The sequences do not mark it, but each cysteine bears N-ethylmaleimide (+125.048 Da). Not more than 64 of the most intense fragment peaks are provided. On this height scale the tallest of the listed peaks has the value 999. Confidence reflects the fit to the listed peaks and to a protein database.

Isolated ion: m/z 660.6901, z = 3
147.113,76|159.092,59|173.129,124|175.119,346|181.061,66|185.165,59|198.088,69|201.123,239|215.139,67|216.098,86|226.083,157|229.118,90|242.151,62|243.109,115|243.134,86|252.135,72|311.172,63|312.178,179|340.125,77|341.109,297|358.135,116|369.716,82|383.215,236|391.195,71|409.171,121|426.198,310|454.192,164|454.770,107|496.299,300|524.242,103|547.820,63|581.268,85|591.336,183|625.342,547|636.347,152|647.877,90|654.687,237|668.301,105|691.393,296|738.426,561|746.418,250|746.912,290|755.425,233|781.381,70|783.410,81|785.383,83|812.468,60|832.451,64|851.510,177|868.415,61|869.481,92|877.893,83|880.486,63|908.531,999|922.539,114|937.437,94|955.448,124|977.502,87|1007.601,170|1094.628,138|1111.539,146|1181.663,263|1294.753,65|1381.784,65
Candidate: QNDIQSLSSVGLLELAHR 0.99
PTMs: none | Molecular formula: C84H142N26O29 | Calculated monoisotopic mass: 1979.0436 Da | Error: +2.5 ppm | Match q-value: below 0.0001 | Measured neutral mass: 1979.048 Da
Identified fragments:
175.119: y1
312.178: y2
383.215: y3
496.299: y4
625.342: y5
738.426: y6
369.716: y6^2
851.510: y7
908.531: y8
454.770: y8^2
1007.601: y9
1094.628: y10
547.820: y10^2
1181.663: y11
591.336: y11^2
1294.753: y12
647.877: y12^2
1381.784: y13
691.393: y13^2
755.425: y14^2
869.481: y16^2
243.109: b2
358.135: b3
746.418: y14-H2O^2
746.912: y14-NH3^2
226.083: b2-NH3
340.125: b3-H2O
341.109: b3-NH3
454.192: b4-NH3
581.268: b5-H2O
668.301: b6-H2O
781.381: b7-H2O
868.415: b8-H2O
955.448: b9-H2O
1111.539: b11-H2O
654.687: prec-H2O^3
173.129: internal SL-CO
198.088: internal QS-H2O
201.123: internal SL
215.139: internal LE-CO
216.098: internal QS
229.118: internal DI
242.151: internal IQ
243.134: internal LE

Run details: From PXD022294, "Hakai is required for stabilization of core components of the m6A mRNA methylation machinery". Sample: Drosophila melanogaster. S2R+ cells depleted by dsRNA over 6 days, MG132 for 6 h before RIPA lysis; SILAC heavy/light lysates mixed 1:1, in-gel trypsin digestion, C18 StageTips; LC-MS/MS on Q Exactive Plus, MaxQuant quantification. Recorded for this sample: strain: S2R+; material: cells; genotype: control knockdown (lacZ dsRNA). Proteins were digested with trypsin. How were the spectra acquired? On Q Exactive Plus, using HCD.